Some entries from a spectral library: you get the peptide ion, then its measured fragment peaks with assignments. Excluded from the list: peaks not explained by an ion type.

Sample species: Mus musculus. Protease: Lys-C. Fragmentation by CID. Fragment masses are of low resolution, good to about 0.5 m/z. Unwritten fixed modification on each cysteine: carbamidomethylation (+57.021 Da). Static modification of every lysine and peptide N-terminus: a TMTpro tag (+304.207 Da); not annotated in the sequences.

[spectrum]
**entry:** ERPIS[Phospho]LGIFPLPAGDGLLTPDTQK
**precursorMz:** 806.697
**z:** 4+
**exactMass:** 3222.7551
Peak m/z | int | ion
:-: | :-: | :-:
892.38 | 100 | y5
893.43 | 64 | y5 iso1
626.02 | 57 | b8^2
1059.95 | 44 | b17^2
699.31 | 37 | b9^2 or b10-H3PO4^2
795.21 | 33 | y4
669.41 | 28 | b3-H2O
451.28 | 22 | y1
993.37 | 21 | y6
974.74 | 14 | b15^2
874.46 | 12 | y5-H2O
579.30 | 12 | y2
994.51 | 10 | y6 iso1
1010.58 | 9 | b17-H3PO4^2
680.43 | 8 | y3
452.24 | 8 | y1 iso1
340.63 | 8 | y3^2
569.59 | 7 | b7^2
Confidence: 0.98

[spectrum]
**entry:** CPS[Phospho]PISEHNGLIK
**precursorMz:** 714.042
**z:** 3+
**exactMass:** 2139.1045
Peak m/z | int | ion
:-: | :-: | :-:
706.56 | 100 | y10^2
451.29 | 99 | y1
564.32 | 83 | y2
740.10 | 80 | b11-H3PO4^2
734.55 | 76 | y4
631.31 | 60 | b3-H3PO4
654.79 | 57 | b9-H3PO4^2
848.71 | 52 | y5
465.18 | 49 | b1
597.85 | 48 | b8-H3PO4^2
789.36 | 47 | b11^2 or y12-H3PO4^2
493.50 | 42 | y6^2
845.63 | 37 | b12^2
632.33 | 21 | b3-H3PO4 iso1
841.46 | 19 | b5-H3PO4
452.20 | 19 | y1 iso1
1057.51 | 18 | b7-H3PO4
565.33 | 17 | y2 iso1
601.35 | 16 | y8^2
939.44 | 13 | b5
466.03 | 9 | b1 iso1
1058.45 | 8 | b7-H3PO4 iso1
Confidence: 0.95

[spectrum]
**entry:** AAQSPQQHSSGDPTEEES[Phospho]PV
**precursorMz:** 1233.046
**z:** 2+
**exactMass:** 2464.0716
Peak m/z | int | ion
:-: | :-: | :-:
1498.75 | 100 | b12
869.36 | 62 | y8-H3PO4
870.37 | 47 | y7
1215.60 | 43 | y12-H3PO4
1126.33 | 41 | b18^2
967.26 | 34 | y8
1135.58 | 20 | b8-NH3
1481.81 | 18 | b12-NH3
1015.55 | 18 | b7
662.39 | 18 | b4
750.11 | 16 | b12^2
1152.57 | 16 | b8
575.32 | 14 | b3
1216.58 | 11 | y12-H3PO4 iso1
1134.72 | 9 | b8-H2O
1352.51 | 8 | y13-H3PO4
871.28 | 8 | y7 iso1
1482.76 | 8 | b12-NH3 iso1
663.42 | 6 | b4 iso1
1679.81 | 6 | b14-NH3
1139.36 | 6 | y10
1239.59 | 6 | b9
447.28 | 5 | b2
1136.49 | 5 | b8-NH3 iso1
984.48 | 5 | y9-H3PO4
Confidence: 0.95